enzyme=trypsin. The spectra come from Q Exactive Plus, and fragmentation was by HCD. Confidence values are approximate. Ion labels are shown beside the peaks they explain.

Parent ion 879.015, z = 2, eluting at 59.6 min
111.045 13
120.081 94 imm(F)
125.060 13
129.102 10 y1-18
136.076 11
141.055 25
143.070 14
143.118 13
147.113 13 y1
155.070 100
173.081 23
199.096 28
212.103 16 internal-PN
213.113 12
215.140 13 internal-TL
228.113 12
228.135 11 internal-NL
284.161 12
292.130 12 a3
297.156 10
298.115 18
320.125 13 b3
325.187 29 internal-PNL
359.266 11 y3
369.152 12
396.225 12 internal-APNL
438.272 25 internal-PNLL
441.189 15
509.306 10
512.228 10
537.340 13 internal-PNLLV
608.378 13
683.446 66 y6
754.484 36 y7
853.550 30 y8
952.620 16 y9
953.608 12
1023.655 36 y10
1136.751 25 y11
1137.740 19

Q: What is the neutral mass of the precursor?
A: Neutral mass: 1756.015 Da; formula: (m/z − 1.00728) × 2.

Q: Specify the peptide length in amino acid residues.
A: 17 amino acid residues.

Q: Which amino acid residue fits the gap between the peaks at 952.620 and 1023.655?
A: Delta = 71.035; match: alanine (A) (residue mass 71.037).

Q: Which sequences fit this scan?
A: DGFSTLLAVVAPNLLVK
ID confidence: high

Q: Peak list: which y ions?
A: y1, y3, y6, y7, y8, y9, y10 and y11.

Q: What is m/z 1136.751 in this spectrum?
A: What appears at m/z 1136.751 is y11, namely the last 11 residues (LAVVAPNLLVK), charge 1+.

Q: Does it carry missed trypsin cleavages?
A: The peptide contains none.

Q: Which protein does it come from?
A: 5,6,7,8-tetrahydromethanopterin hydro-lyase (A1332_13875, A0A177MIK4, Methylomonas methanica), residues 47 to 63; number of other genes with the same peptide: 4.